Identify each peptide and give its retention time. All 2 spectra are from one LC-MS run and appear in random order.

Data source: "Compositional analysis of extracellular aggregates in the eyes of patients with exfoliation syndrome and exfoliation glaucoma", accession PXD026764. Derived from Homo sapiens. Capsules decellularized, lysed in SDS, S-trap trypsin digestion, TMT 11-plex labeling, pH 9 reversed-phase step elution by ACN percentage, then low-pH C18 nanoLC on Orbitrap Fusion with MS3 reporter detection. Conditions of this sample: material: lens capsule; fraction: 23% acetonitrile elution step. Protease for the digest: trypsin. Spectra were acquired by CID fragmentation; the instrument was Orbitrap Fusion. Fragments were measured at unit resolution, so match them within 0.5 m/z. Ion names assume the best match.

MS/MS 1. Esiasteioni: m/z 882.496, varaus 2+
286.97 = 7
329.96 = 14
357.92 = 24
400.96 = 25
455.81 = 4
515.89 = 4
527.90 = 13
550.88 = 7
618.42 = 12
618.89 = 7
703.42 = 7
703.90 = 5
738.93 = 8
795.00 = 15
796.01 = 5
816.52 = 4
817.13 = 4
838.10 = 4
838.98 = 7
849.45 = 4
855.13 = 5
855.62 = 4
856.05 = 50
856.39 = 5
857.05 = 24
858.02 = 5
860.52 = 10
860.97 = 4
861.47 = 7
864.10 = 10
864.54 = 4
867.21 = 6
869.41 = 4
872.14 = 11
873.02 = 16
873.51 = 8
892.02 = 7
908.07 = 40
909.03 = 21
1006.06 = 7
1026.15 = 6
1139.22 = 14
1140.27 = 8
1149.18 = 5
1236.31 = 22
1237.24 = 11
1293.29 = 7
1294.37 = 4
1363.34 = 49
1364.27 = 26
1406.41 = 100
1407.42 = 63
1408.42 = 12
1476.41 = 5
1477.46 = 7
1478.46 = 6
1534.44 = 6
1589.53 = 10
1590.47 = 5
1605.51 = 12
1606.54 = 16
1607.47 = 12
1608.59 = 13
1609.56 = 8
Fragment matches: 400.96 y3 +LLR, 515.89 y4 +D, 856.05 y8, 1026.15 y10 +GL, 1139.22 y11 +P[Oxidation], 1236.31 y12 +P, 618.42 y12++, 1293.29 y13 +G, 1406.41 y14 +P[Oxidation], 1477.46 y15 +A, 286.97 b1 +[TMT6plex]-G, 357.92 b2 +A, 527.90 b4 +P[Oxidation]G, 795.00 b7 +PP[Oxidation]G, 908.07 b8 +L, 1149.18 b11 +PGS, 1363.34 b13 +VD, 1476.41 b14 +L, 1589.53 b15 +L, 838.10 y8-H2O, 329.96 a2, 873.02 precursor-H2O++, 796.01 b7 M+1, 909.03 b8 M+1, 1140.27 y11 M+1, 1237.24 y12 M+1, 1294.37 y13 M+1, 1364.27 b13 M+1, 1407.42 y14 M+1, 1478.46 y15 M+1, 1590.47 b15 M+1
ID: [TMT6plex]-GAP[Oxidation]GPP[Oxidation]GLPGSVDLLR
Reliability: probable
tR = 63.4 min

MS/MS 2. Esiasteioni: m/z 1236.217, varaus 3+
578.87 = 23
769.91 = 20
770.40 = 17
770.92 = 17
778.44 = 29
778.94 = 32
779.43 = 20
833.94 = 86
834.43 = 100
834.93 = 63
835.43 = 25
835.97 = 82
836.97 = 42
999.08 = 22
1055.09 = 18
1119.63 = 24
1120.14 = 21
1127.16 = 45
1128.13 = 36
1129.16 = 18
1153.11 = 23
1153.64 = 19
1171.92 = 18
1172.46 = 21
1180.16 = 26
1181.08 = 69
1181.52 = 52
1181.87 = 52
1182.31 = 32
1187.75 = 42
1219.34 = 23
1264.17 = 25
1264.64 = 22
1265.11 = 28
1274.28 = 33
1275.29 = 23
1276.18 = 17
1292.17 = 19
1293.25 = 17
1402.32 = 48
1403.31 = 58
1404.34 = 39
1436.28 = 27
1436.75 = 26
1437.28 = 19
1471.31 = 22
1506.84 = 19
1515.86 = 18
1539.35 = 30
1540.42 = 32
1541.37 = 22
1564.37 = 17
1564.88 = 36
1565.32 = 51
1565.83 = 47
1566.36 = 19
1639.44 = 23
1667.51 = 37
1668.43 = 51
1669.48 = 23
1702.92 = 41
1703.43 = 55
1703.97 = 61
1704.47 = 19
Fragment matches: 578.87 y4, 1180.16 y11, 1153.11 y20++, 999.08 b5, 1127.16 b6 +Q, 1274.28 b7 +F, 1402.32 b8 +Q, 1539.35 b9 +H, 769.91 b9++, 1667.51 b10 +Q, 834.43 b10++, 1055.09 b14++, 1119.63 b15++ +E, 1264.17 b17++ +C[Carbamidomethyl]E, 1292.17 b18++ +G, 1564.88 b24++, 1702.92 b26++ +FE, 1181.08 b27+++ +H, 1639.44 a10, 835.97 y7 or b4, 1436.28 y24++ or b21++, 1128.13 b6 M+1, 1275.29 b7 M+1, 1540.42 b9 M+1
ID: [TMT6plex]-QYWEYQFQHQPSQEEC[Carbamidomethyl]EGSSLSAVFEHF
Reliability: secure
tR = 82.3 min